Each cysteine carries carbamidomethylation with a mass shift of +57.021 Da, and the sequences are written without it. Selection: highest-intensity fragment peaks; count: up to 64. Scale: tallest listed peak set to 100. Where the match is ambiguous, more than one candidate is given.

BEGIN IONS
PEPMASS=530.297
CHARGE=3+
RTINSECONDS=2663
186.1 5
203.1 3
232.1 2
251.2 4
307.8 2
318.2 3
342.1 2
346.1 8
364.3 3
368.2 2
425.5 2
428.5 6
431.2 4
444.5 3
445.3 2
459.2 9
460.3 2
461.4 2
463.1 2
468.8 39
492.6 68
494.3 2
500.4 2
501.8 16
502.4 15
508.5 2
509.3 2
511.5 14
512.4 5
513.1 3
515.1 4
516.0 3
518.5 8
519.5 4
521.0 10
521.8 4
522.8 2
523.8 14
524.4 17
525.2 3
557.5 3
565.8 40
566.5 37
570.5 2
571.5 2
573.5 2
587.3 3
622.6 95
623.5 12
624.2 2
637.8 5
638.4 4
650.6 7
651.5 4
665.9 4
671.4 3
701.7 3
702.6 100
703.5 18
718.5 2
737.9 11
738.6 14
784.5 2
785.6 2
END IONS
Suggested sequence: GGACLQFQLLGRLR (very strong)
Chemical formula: C69H117N23O18S; Matched intensity: 64%; Backbone bonds with an ion: 7 of 13; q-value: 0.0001; Order not shown by the fragments: Q8-R14
Fragment matches:
702.6 y11^2
622.6 y10^2
492.6 y12^3
565.8 y9^2
468.8 y11^3
524.4 parent-18^3
501.8 y8^2
511.5 y13^3
737.9 y12^2
459.2 b5
346.1 b4
428.5 y7^2
186.1 b3
587.3 b6
460.3 b5 M+1

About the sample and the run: Sample details: run type: standard; material: synthetic tryptic peptide pool. Fragmentation: CID; instrument: Orbitrap Fusion ETD. MS2 resolution: low (0.5 m/z tolerance). Material: synthetic peptides.